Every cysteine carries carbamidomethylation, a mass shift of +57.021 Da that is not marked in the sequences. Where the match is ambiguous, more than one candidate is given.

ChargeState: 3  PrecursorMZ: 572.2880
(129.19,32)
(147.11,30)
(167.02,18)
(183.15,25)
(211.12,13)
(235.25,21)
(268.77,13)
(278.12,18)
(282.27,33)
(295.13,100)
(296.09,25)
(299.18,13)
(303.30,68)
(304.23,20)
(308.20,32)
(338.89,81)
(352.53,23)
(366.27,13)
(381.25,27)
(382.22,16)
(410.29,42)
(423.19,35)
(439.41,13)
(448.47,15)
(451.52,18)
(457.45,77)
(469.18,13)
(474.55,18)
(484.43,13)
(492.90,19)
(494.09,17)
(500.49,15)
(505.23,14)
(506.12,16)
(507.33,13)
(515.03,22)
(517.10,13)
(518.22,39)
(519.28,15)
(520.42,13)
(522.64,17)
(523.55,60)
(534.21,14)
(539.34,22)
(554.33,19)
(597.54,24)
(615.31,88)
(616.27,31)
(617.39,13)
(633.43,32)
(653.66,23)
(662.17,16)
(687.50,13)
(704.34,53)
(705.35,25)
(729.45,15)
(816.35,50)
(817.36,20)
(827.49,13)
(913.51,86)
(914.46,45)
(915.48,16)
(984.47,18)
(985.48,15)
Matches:
1. S(ph)PQKPIAPSNPHSFK (99%)
Molecular formula: C74H116N21O24P | Calculated mass: 1713.8240 Da | Precursor error: +10.6 ppm | Explained intensity: 50% | Backbone bonds with an ion: 8 of 14 | Species: Saccharomyces cerevisiae | Neutral mass: 1713.842 Da | Residues the ladder does not order: S1-I6, S13-F14
Fragment matches: 129.19 [y1-H2O], 147.11 [y1], 167.02 [b2-H3PO4], 295.13 [b3-H3PO4], 308.20 [y5++], 366.27 [b6++], 381.25 [y3], 423.19 [b4-H3PO4], 457.45 [y8++], 492.90 [y9++], 518.22 [y4], 519.28 [y4 iso1], 523.55 [b14+++], 615.31 [y5], 616.27 [y5 iso1], 633.43 [b6-H3PO4], 662.17 [y12++ or b13-H3PO4++], 729.45 [y6], 816.35 [y7], 817.36 [y7 iso1], 913.51 [y8], 914.46 [y8 iso1], 984.47 [y9]

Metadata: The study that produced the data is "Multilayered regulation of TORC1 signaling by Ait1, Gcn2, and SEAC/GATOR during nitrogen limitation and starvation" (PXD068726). Taxonomy: Saccharomyces cerevisiae. The study examines how the TORC1 regulators Ait1, Gcn2 and SEAC/GATOR tune TORC1 signalling in budding yeast as cells shift from glutamine to proline medium and then to complete nitrogen starvation. Phosphoproteomics, with total protein measured from the enrichment flow-through, is compared across mutant strains and nitrogen conditions. Proteins reduced/alkylated (TCEP, iodoacetamide), digested with LysC then trypsin, C18 desalted, phosphopeptides enriched with Ti(IV)-IMAC (flow-through kept for total protein); label-free LC-MS/MS on Orbitrap Fusion Lumos. Digestion: trypsin. Instrument: Orbitrap Fusion Lumos. Fragment masses are of low resolution, good to about 0.5 m/z.